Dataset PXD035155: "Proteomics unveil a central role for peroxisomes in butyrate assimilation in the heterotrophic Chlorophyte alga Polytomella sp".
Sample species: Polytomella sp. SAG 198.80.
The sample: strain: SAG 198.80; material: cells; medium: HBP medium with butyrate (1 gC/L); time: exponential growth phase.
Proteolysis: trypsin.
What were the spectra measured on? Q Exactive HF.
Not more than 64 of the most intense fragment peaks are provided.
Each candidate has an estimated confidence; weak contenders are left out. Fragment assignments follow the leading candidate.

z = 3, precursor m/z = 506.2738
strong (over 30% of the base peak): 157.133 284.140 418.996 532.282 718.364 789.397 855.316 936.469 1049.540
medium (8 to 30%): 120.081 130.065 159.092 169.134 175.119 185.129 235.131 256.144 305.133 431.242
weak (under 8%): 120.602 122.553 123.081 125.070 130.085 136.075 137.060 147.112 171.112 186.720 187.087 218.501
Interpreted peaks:
175.12	y1 +R
431.24	y3 +QQ
532.28	y4 +T
718.36	y5 +W
789.40	y6 +A
936.47	y7 +F
1049.54	y8 +I
185.13	b2 +AI
157.13	a2
256.14	internal-PW-CO
284.14	internal-PW
120.08	Imm-F
159.09	Imm-W
Peptide candidates: {"AIPWIFAWTQQR": 0.99}
Modified residues: none | Monoisotopic mass: 1515.7987 Da | Matched intensity: 73% | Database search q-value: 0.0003 | Protein match: Phosphoenolpyruvate carboxylase (PPAR00522_LOCUS15599, A0A7S0V6Q7) | Residues: 276-287